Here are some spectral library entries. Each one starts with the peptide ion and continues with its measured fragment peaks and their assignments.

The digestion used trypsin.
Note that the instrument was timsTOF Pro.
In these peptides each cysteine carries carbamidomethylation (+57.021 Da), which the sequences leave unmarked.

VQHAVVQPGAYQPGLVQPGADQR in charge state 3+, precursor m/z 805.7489
303.174 : 24 "y2"
439.254 : 13
458.749 : 13 "b9(2+)"
462.700 : 11
486.767 : 13
494.271 : 12 "b10(2+)"
494.765 : 33
512.526 : 16
517.239 : 42 "int PGAYQ"
535.289 : 17 "b5"
569.299 : 77 "y11(2+)"
576.299 : 14
578.163 : 11
584.312 : 15
634.361 : 16 "b6"
640.325 : 22
643.311 : 100 "y6"
666.320 : 13
666.642 : 11
704.440 : 13
711.618 : 11
758.216 : 11
762.417 : 77 "b7"
765.388 : 11
771.366 : 52 "y7"
773.312 : 11
798.903 : 12
807.687 : 16
808.009 : 12
823.437 : 15
823.921 : 12
827.920 : 12
870.430 : 32 "y8"
887.970 : 20
987.524 : 18 "b10"
1053.553 : 11
1137.585 : 53 "y11"
1150.597 : 19 "b11"
1278.662 : 12 "b12"
1279.646 : 23
ID confidence: 99%

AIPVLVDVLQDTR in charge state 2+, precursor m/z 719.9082
215.141 : 6
243.136 : 6
310.210 : 12 "int IPV"
332.159 : 6
381.246 : 17 "b4"
388.720 : 7
409.273 : 11
425.236 : 5
444.713 : 6
466.327 : 6
506.258 : 6
519.240 : 7 "y4"
524.301 : 13 "int PVLVD"
529.794 : 7 "y9(2+)"
592.653 : 7
615.302 : 6 "y5-NH3"
619.348 : 6 "y11-NH3(2+)"
627.848 : 100 "y11(2+)"
632.323 : 16 "y5"
654.282 : 6
698.327 : 5
713.214 : 6
714.101 : 6
732.401 : 8
784.455 : 6
807.483 : 6 "b8"
846.419 : 55 "y7"
865.513 : 6
945.487 : 31
945.512 : 6 "y8"
979.523 : 9
1049.410 : 8
1058.577 : 42 "y9"
1059.566 : 26
1059.599 : 11
1157.610 : 9
1157.652 : 7 "y10"
1159.645 : 8
1254.694 : 10 "y11"
1256.706 : 6
ID confidence: 99%

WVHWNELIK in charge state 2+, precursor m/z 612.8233
241.129 : 14
258.154 : 41 "a2"
286.151 : 13 "b2"
324.143 : 35 "int HW"
423.210 : 57 "b3"
427.113 : 10
430.171 : 21
470.252 : 79 "y7(2+)"
496.248 : 11
519.783 : 17 "y8(2+)"
543.249 : 23 "int WNEL"
567.226 : 13 "int HWNE"
568.226 : 16
581.295 : 20 "a4"
599.338 : 18 "y5-NH3"
604.309 : 13 "p-NH3(2+)"
604.810 : 16 "p-NH3(2+) iso1"
605.312 : 19 "p-NH3(2+) iso2"
609.284 : 13 "b4"
616.361 : 28 "y5"
628.329 : 20
636.283 : 11
652.308 : 18
666.294 : 19
680.307 : 58
708.372 : 11
723.327 : 13 "b5"
748.374 : 11
779.375 : 19
791.387 : 10
798.430 : 11
802.437 : 100 "y6"
804.449 : 16
835.339 : 23 "b6-NH3"
852.369 : 29 "b6"
853.368 : 30 "b6 iso1"
939.498 : 87 "y7"
966.447 : 19
966.476 : 10
1039.569 : 34
ID confidence: 99%